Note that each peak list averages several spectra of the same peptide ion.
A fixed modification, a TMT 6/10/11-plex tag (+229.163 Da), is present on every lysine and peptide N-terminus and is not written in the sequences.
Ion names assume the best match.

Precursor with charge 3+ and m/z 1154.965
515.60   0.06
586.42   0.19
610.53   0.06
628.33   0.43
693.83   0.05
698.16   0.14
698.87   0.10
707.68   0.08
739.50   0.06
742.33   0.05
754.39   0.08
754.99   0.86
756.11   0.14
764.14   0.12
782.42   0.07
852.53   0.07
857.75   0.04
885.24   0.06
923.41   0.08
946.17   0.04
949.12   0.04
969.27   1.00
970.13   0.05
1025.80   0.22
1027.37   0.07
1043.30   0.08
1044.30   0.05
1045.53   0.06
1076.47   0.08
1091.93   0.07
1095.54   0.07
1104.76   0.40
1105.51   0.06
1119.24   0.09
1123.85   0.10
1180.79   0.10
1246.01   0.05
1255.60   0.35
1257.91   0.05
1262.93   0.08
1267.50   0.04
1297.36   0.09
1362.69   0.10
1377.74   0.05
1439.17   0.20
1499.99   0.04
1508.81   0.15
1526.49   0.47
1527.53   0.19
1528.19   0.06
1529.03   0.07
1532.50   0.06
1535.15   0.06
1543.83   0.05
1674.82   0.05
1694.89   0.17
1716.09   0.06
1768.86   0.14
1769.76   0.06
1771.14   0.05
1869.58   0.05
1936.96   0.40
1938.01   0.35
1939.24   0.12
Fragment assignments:
y4: 739.50
y5: 852.53
y10: 1377.74
y13: 1768.86
y15: 1936.96
y15++: 969.27
y16++: 1025.80
y18++: 1104.76
y25++: 1439.17
b4: 586.42
b6: 754.39
b11: 1255.60
b11++: 628.33
b13++: 707.68
b14: 1526.49
b14++: 764.14
b16: 1694.89
b25++: 1362.69
y18-H2O++: 1095.54
b14-H2O: 1508.81
b14-H2O++: 754.99
b24-H2O++: 1297.36
b9 or b19++: 1043.30
b14 M+1: 1527.53
y13 M+1: 1769.76
y15 M+1: 1938.01
Top hit: DGLAPASSDLVGTLPAPFFDVPTLIESFK
P(correct): 99%
Molecular formula: C156[13C]8H254N32[15N]2O47; Calculated monoisotopic mass: 3461.8740 Da; Stretches of unproven order: D1-A4, P5-A6, S7-V11, G12-T13, P15-A16, P17-F19, D20-L24, E26-K29

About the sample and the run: The sample was prepared from Zea mays. The fragmentation method was CID. Fragments were measured at unit resolution, so match them within 0.5 m/z.